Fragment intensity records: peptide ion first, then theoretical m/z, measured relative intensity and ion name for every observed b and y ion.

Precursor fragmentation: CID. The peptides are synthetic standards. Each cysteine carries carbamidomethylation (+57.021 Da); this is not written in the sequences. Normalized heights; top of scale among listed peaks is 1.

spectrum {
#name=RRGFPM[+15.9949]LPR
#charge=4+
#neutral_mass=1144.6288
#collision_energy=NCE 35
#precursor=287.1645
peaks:
124.082 0.01 b3^3+
136.589 0.02 y2^2+
157.108 0.01 b2^2+
173.105 0.01 b4^3+
175.119 0.02 y1
193.132 0.01 y3^2+
205.456 0.03 b5^3+
254.467 0.51 b6^3+
259.153 0.04 b4^2+
272.172 0.56 y2
292.162 0.03 b7^3+
307.680 0.01 b5^2+
313.210 0.01 b2
315.176 0.01 y5^2+
324.513 0.01 b8^3+
370.231 0.01 b3
381.197 1.00 b6^2+
385.256 0.08 y3
417.221 0.01 y7^2+
437.739 0.04 b7^2+
486.266 0.01 b8^2+
495.271 0.01 y8^2+
517.299 0.01 b4
532.291 0.01 y4
}

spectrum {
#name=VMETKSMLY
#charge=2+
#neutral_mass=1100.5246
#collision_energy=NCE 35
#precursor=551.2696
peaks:
182.081 0.20 y1
231.116 0.25 b2
295.154 0.09 b5^2+
295.165 0.09 y2
321.170 0.01 y5^2+
360.159 0.08 b3
404.191 0.01 b7^2+
426.206 0.01 y3
436.215 0.01 y7^2+
460.733 0.13 b8^2+
461.206 0.09 b4
501.735 0.12 y8^2+
513.238 0.04 y4
589.301 0.04 b5
641.333 0.07 y5
676.333 0.02 b6
742.380 0.21 y6
807.374 0.11 b7
871.423 1.00 y7
920.458 0.56 b8
1002.463 0.05 y8
}

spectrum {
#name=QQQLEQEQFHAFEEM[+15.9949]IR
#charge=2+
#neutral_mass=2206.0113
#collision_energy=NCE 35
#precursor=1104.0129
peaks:
385.183 0.01 b3
435.238 0.06 y3
498.267 0.07 b4
564.281 0.32 y4
627.310 0.02 b5
648.802 0.03 b10^2+
684.321 0.02 b11^2+
693.324 0.29 y5
755.368 0.03 b6
790.862 0.24 y12^2+
822.376 0.05 b13^2+
840.392 0.65 y6
855.383 0.07 y13^2+
884.411 0.09 b7
886.897 0.01 b14^2+
911.429 0.83 y7
960.415 0.01 b15^2+
975.954 0.32 y15^2+
1012.469 0.07 b8
1039.984 0.02 y16^2+
1048.488 1.00 y8
1159.538 0.19 b9
1195.556 0.26 y9
1296.597 0.16 b10
1323.615 0.38 y10
1367.634 0.17 b11
1452.658 0.18 y11
1514.702 0.13 b12
1580.716 0.26 y12
1643.745 0.16 b13
1709.759 0.10 y13
1772.787 0.01 b14
1822.843 0.04 y14
1950.901 0.01 y15
}

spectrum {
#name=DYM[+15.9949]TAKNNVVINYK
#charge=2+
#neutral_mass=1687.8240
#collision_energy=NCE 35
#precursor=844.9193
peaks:
279.098 0.03 b2
310.176 0.27 y2
424.219 0.59 y3
425.245 0.07 y7^2+
426.133 0.10 b3
477.703 0.01 b8^2+
482.267 0.02 y8^2+
527.181 0.15 b4
527.237 0.15 b9^2+
537.303 0.66 y4
546.314 0.04 y9^2+
576.771 0.05 b10^2+
598.218 0.11 b5
632.356 0.17 y11^2+
633.313 0.06 b11^2+
636.372 0.51 y5
690.335 0.05 b12^2+
705.874 0.29 y12^2+
726.313 0.03 b6
735.440 0.13 y6
771.867 0.34 b13^2+
787.406 1.00 y13^2+
849.483 0.08 y7
954.399 0.12 b8
963.526 0.83 y8
1053.467 0.29 b9
1091.621 0.76 y9
1152.535 0.31 b10
1162.658 0.35 y10
1263.706 0.34 y11
1265.620 0.37 b11
1379.662 0.18 b12
1410.741 0.01 y12
1542.726 0.06 b13
}

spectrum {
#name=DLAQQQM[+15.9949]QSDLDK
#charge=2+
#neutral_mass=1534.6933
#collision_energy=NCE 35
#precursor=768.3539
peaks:
229.118 0.05 b2
262.140 0.09 y2
300.155 0.08 b3
375.224 0.08 y3
426.692 0.01 y7^2+
428.214 0.08 b4
490.251 0.17 y4
554.751 0.07 y9^2+
556.273 0.12 b5
577.283 0.25 y5
618.780 0.55 y10^2+
654.298 1.00 y11^2+
684.331 0.11 b6
705.341 0.18 y6
710.840 0.07 y12^2+
831.367 0.10 b7
852.377 0.29 y7
959.425 0.12 b8
980.435 0.33 y8
1046.457 0.10 b9
1108.494 0.42 y9
1161.484 0.11 b10
1236.552 0.11 y10
1274.568 0.15 b11
1307.590 0.03 y11
1389.595 0.11 b12
}

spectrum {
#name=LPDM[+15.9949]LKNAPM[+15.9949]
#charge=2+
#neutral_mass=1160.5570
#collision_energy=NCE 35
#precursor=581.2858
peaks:
166.053 0.02 y1
211.144 0.02 b2
263.106 0.62 y2
288.644 0.01 y5^2+
326.171 0.05 b3
334.143 0.08 y3
345.186 0.01 y6^2+
418.704 0.01 y7^2+
448.186 0.03 y4
450.236 0.02 b8^2+
473.206 0.08 b4
476.217 0.06 y8^2+
498.763 0.11 b9^2+
524.744 1.00 y9^2+
576.281 0.01 y5
586.291 0.02 b5
689.365 0.14 y6
714.385 0.06 b6
828.428 0.03 b7
836.400 0.11 y7
899.466 0.56 b8
951.427 0.12 y8
996.518 0.01 b9
1048.480 0.01 y9
}

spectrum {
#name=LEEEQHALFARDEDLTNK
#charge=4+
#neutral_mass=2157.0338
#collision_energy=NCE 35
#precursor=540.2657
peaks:
243.134 1.00 b2
261.156 0.03 y2
354.512 0.01 y9^3+
360.182 0.04 y6^2+
362.203 0.04 y3
372.177 0.08 b3
383.672 0.17 b6^2+
403.535 0.06 y10^3+
417.696 0.02 y7^2+
419.190 0.19 b7^2+
441.230 0.02 y11^3+
475.287 0.33 y4
480.569 0.03 b12^3+
495.746 0.04 y8^2+
501.219 0.11 b4
510.595 0.21 y13^3+
523.583 0.08 b13^3+
531.265 0.84 y9^2+
549.267 0.02 b9^2+
553.281 0.16 y14^3+
561.925 0.12 b14^3+
590.314 0.69 y5
596.295 0.38 y15^3+
604.799 0.56 y10^2+
629.278 0.05 b5
661.341 0.59 y11^2+
662.836 0.06 b11^2+
671.317 0.11 b17^3+
696.859 0.50 y12^2+
719.357 0.07 y6
720.349 0.04 b12^2+
765.389 0.21 y13^2+
766.337 0.09 b6
784.871 0.01 b13^2+
829.418 0.11 y14^2+
834.384 0.05 y7
837.374 0.04 b7
842.384 0.08 b14^2+
893.940 0.06 y15^2+
898.926 0.06 b15^2+
949.450 0.04 b16^2+
950.458 0.04 b8
958.461 0.01 y16^2+
990.485 0.01 y8
1061.522 0.01 y9
1392.712 0.01 y12
1568.734 0.01 b13
}

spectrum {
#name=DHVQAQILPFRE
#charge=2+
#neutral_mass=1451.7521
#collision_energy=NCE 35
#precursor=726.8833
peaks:
253.093 0.18 b2
304.162 0.02 y2
340.162 0.01 b6^2+
352.162 0.18 b3
451.230 0.02 y3
453.246 0.01 b8^2+
480.220 0.09 b4
487.277 0.01 y8^2+
548.283 1.00 y4
551.257 0.11 b5
551.306 0.11 y9^2+
575.306 0.01 b10^2+
600.840 0.01 y10^2+
653.357 0.19 b11^2+
661.367 0.39 y5
669.370 0.16 y11^2+
679.316 0.14 b6
774.451 0.19 y6
792.400 0.29 b7
902.509 0.22 y7
905.484 0.76 b8
973.547 0.26 y8
1002.537 0.01 b9
1101.605 0.35 y9
1149.605 0.02 b10
1200.674 0.22 y10
1305.706 0.01 b11
}